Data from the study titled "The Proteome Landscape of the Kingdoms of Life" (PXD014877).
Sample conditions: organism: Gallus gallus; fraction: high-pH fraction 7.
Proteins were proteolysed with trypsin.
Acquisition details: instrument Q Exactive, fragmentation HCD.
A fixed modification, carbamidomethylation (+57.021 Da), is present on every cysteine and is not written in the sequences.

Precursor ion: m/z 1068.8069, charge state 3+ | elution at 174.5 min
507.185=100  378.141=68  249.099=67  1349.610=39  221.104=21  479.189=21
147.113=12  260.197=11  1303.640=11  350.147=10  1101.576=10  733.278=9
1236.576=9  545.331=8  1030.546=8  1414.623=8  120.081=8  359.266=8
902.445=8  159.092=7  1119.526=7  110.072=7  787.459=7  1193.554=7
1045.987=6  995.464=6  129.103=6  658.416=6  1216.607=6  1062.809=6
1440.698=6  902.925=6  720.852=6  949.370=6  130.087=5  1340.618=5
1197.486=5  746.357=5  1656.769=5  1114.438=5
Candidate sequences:
* Q(-17.03)HEEPESFFTWFTDHSDAGADELGEVIK, 70%
Ions assigned:
ion	m/z
b(4)+	507.19
b(3)+	378.14
b(2)+	249.10
y(24)++	1349.61
a(2)+	221.10
a(4)+	479.19
y(1)+	147.11
y(2)+	260.20
y(13)+	1303.64
a(3)+	350.15
y(11)+	1101.58
b(6)+	733.28
y(22)++	1236.58
y(5)+	545.33
y(10)+	1030.55
Imm-F	120.08
y(3)+	359.27
Imm-W	159.09
y(20)++	1119.53
Imm-H	110.07
y(7)+	787.46
y(19)++	1045.99
y(18)++	995.46
y(1)-H2O+	129.10
y(6)+	658.42
y(12)+	1216.61
p-H2O+++	1062.81
y(14)+	1440.70
y(14)++	720.85
b(8)-H2O+	949.37
y(1)-NH3+	130.09
y(24)-H2O++	1340.62
b(10)-H2O+	1197.49
y(16)+	1656.77
b(9)+	1114.44